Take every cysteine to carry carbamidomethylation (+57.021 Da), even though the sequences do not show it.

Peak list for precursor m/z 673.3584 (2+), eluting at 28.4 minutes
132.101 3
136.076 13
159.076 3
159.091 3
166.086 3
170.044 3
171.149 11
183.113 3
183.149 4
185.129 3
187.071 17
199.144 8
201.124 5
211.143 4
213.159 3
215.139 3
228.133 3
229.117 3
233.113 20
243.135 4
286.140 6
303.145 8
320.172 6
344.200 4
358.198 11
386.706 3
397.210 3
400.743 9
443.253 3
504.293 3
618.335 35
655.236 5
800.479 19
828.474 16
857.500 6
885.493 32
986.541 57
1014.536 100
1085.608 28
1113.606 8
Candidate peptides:
1. YRIAGGPLGEVVD - 0.99
PTMs: none; Formula: C60H96N16O19; Error: -1.1 ppm; Share of listed intensity explained: 90%; Bonds covered: 8 of 12
Fragment ions:
132.101 3 unknown
136.076 13 immonium Y
159.076 3 internal GE-CO
159.091 3 unknown
166.086 3 unknown
170.044 3 unknown
171.149 11 internal VV-CO
183.113 3 unknown
183.149 4 internal PL-CO
185.129 3 internal IA
187.071 17 internal GE
199.144 8 internal VV
201.124 5 internal EV-CO
211.143 4 internal PL
213.159 3 unknown
215.139 3 unknown
228.133 3 unknown
229.117 3 internal EV
233.113 20 y2
243.135 4 unknown
286.140 6 internal GEV
303.145 8 b2-NH3
320.172 6 b2
344.200 4 unknown
358.198 11 b7++
386.706 3 unknown
397.210 3 internal PLGE
400.743 9 unknown
443.253 3 b9++
504.293 3 b4
618.335 35 b6
655.236 5 unknown
800.479 19 a8
828.474 16 b8
857.500 6 a9
885.493 32 b9
986.541 57 a10
1014.536 100 b10
1085.608 28 a11
1113.606 8 b11

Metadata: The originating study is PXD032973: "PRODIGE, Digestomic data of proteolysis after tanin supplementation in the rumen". Source species: Medicago x varia. Measurement was carried out with no protease digestion.